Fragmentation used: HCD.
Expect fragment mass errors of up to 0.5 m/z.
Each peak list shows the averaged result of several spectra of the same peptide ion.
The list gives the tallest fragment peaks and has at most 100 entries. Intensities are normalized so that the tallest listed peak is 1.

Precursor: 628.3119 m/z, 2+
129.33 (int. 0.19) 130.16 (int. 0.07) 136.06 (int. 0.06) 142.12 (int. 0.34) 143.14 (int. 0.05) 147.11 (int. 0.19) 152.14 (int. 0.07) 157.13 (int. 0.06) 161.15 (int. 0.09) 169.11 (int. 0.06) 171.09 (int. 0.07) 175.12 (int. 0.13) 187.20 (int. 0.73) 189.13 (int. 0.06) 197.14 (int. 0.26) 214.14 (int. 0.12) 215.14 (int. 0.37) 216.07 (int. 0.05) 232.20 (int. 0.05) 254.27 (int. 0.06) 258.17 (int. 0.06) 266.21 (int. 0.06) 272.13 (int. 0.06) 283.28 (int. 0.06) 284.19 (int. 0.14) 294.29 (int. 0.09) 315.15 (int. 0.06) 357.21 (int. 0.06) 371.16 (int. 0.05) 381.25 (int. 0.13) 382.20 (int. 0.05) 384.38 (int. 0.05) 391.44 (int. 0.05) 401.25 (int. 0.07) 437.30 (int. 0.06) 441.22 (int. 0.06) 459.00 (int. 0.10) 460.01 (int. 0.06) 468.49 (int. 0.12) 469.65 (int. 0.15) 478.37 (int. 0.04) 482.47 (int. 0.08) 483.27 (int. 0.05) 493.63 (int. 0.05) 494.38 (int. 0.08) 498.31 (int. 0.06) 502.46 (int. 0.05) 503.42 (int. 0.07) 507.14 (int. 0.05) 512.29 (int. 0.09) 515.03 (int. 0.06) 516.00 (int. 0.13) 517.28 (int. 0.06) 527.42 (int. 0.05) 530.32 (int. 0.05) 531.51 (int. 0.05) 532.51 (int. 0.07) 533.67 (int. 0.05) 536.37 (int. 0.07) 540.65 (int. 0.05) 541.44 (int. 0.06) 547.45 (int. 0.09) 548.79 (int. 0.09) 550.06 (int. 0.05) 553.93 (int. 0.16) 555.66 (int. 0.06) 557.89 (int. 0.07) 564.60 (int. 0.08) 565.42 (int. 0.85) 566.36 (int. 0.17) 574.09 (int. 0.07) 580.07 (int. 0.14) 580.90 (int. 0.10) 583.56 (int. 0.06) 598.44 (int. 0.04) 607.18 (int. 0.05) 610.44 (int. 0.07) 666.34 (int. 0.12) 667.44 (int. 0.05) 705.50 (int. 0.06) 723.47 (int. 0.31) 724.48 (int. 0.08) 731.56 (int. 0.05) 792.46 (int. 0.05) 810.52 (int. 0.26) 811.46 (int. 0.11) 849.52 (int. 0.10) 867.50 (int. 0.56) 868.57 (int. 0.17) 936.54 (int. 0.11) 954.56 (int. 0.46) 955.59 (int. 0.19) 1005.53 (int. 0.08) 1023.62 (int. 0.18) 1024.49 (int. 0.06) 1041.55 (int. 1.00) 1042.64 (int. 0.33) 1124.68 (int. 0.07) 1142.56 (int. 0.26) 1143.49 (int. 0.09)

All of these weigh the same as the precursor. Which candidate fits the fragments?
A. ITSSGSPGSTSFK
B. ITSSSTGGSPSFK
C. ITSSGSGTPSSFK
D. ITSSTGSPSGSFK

ITSSGSGTPSSFK, option C. Matched b and y ions per candidate: 12 for A, 10 for B, 14 for C and 10 for D.

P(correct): 0.99
Assigned peaks: 147.11 is y1, 187.20 is a2, 197.14 is b2-H2O, 215.14 is b2, 284.19 is b3-H2O, 294.29 is y2, 381.25 is y3, 512.29 is y11-H2O²⁺, 547.45 is y5-H2O, 565.42 is y5, 566.36 is y5 M+1, 666.34 is y6, 667.44 is y6 M+1, 705.50 is y7-H2O, 723.47 is y7, 724.48 is y7 M+1, 792.46 is y8-H2O, 810.52 is y8, 811.46 is y8 M+1, 849.52 is y9-H2O, 867.50 is y9, 868.57 is y9 M+1, 936.54 is y10-H2O, 954.56 is y10, 955.59 is y10 M+1, 1023.62 is y11-H2O, 1041.55 is y11, 1042.64 is y11 M+1, 1124.68 is y12-H2O, 1142.56 is y12, 1143.49 is y12 M+1